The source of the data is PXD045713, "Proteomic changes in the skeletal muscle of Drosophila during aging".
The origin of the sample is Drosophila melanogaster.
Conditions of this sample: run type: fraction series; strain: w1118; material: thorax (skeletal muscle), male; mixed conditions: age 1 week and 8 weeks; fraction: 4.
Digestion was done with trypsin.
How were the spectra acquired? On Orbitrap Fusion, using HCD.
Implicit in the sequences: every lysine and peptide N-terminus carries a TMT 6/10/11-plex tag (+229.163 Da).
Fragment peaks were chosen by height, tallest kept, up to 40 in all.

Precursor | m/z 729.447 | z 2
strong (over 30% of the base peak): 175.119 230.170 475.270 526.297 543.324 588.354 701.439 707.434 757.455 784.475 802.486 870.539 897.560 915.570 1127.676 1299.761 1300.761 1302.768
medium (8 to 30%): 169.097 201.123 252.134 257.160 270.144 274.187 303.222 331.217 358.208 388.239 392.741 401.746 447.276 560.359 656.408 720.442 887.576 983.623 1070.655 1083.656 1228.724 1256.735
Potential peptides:
#1 TGSILTIPATVR [0.99]
Mods: only the fixed ones
Theoretical neutral mass: 1456.8816 Da
Backbone bonds with an ion: 10 of 11
Species: Drosophila melanogaster
Order taken from the database: P8-A9
Explained peaks: 175.119 = y1 +R, 274.187 = y2 +V, 543.324 = y5 +PAT, 656.408 = y6 +I, 757.455 = y7 +T, 870.539 = y8 +L, 983.623 = y9 +I, 1070.655 = y10 +S, 1127.676 = y11 +G, 331.217 = b1 +T, 388.239 = b2 +G, 475.270 = b3 +S, 588.354 = b4 +I, 701.439 = b5 +L, 802.486 = b6 +T, 915.570 = b7 +I, 1083.656 = b9 +PA, 257.160 = y2-NH3, 358.208 = y3-NH3, 526.297 = y5-NH3, 784.475 = b6-H2O, 897.560 = b7-H2O, 303.222 = a1, 447.276 = a3, 560.359 = a4, 887.576 = a7, 720.442 = precursor-H2O 2+, 169.097 = int(PA), 201.123 = int(SI), 252.134 = int(PAT-H2O), 270.144 = int(PAT), 230.170 = whole tag